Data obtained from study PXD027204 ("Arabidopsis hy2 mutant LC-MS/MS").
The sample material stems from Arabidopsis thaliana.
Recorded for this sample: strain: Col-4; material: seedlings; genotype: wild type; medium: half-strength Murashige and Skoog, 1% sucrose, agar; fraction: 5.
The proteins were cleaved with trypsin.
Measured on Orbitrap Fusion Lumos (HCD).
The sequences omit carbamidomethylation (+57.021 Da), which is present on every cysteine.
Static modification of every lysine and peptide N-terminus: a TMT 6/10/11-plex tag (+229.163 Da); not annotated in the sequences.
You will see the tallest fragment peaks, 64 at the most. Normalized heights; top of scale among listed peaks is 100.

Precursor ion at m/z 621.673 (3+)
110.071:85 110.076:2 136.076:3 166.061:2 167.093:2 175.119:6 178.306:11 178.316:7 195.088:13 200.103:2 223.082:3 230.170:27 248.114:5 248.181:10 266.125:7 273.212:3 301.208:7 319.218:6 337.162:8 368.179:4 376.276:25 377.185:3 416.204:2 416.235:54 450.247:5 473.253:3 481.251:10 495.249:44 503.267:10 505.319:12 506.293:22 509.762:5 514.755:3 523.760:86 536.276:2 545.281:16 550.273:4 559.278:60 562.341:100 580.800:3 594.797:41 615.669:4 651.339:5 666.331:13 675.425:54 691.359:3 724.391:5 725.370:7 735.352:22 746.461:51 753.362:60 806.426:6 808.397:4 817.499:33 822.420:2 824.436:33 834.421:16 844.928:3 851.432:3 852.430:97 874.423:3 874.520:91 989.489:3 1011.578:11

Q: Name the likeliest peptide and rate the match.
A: AN[Deamidated]SYSVHGAALGEK (prob. 99%)

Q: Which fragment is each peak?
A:
* 562.341 = y3
* 852.430 = b6
* 874.520 = y7
* 523.760 = b8++
* 110.071 = H immonium
* 753.362 = b5
* 559.278 = b9++
* 675.425 = y4
* 416.235 = b2
* 746.461 = y5
* 495.249 = b7++
* 594.797 = b10++
* 824.436 = a6
* 817.499 = y6
* 230.170 = whole tag
* 376.276 = y1
* 735.352 = b5-H2O
* 506.293 = y8++
* 834.421 = b6-H2O
* 195.088 = HG internal
* 666.331 = b4
* 505.319 = y2
* 1011.578 = y8
* 503.267 = b3
* 337.162 = HGAA internal
* 725.370 = a5
* 301.208 = b1
* 266.125 = HGA internal
* 724.391 = y12++
* 651.339 = b11++
* 550.273 = b9-H2O++
* 615.669 = precursor-H2O+++
* 136.076 = Y immonium
* 989.489 = b7
* 273.212 = a1
* 514.755 = b8-H2O++
* 200.103 = GAA internal
* 167.093 = HG-CO internal

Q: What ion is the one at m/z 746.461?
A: It is y5 at m/z 746.461: the last 5 residues (ALGEK), charge 1+.